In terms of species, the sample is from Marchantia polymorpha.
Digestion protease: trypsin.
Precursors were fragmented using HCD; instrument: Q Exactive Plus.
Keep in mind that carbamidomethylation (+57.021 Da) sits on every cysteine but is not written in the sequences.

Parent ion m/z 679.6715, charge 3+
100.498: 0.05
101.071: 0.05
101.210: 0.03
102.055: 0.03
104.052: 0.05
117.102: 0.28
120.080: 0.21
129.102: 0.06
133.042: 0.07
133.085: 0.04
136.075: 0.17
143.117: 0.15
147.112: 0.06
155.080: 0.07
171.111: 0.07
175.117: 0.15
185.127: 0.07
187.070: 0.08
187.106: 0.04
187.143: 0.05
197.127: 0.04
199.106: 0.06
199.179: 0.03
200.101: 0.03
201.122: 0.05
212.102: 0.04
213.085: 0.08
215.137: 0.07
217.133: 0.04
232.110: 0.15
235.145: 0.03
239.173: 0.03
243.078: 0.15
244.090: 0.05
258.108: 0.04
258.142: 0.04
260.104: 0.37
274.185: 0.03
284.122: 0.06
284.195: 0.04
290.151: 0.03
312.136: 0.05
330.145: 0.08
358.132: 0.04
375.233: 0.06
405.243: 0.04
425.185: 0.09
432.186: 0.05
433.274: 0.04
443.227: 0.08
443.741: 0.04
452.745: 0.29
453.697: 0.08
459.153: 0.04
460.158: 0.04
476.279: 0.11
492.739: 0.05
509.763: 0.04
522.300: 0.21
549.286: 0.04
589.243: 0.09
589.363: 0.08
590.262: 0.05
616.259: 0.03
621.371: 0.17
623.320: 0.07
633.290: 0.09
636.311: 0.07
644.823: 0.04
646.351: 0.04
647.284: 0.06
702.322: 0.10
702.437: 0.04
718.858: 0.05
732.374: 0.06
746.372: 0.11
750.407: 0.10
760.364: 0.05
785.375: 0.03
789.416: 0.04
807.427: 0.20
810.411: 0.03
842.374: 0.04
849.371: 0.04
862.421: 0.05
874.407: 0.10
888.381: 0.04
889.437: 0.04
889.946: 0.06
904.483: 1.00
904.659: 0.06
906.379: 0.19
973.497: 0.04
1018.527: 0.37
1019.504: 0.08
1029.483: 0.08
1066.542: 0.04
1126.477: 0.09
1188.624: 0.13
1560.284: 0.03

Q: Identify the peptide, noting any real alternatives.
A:
- VCPTMLM[Oxidation]GLNPGEVFTVR | 99%

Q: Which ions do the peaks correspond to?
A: immonium E at 102.055 | immonium M at 104.052 | immonium F at 120.080 | immonium C(cam) at 133.042 | GL-CO internal at 143.117 | PG internal at 155.080 | GL internal at 171.111 | y1 at 175.117 | GE internal at 187.070 | PT internal at 199.106 | TV internal at 201.122 | NP internal at 212.102 | a2 at 232.110 | b2 at 260.104 | y2 at 274.185 | PGE internal at 284.122 | PTM-H2O internal at 312.136 | PTM internal at 330.145 | y3 at 375.233 | M[Oxidation]GLN internal at 432.186 | PTML internal at 443.227 | y8-H2O(2+) at 443.741 | y8(2+) at 452.745 | y9(2+) at 509.763 | y4 at 522.300 | b5 at 589.243 | PTMLM[Oxidation] internal at 590.262 | y5 at 621.371 | PTMLM[Oxidation]G internal at 647.284 | b6 at 702.322 | y6 at 750.407 | y7-H2O at 789.416 | y7 at 807.427 | b7 at 849.371 | b8-H2O at 888.381 | y16(2+) at 889.437 | y16(2+) 13C at 889.946 | y8 at 904.483 | b8 at 906.379 | y9 at 1018.527 | y11 at 1188.624

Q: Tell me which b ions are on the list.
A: b2, b5, b6, b7 and b8.

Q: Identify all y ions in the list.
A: y1, y2, y3, y4, y5, y6, y7, y8, y9, y11 and y16.

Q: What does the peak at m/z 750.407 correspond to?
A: The m/z 750.407 peak is y6, meaning the last 6 residues (EVFTVR), charge 1+.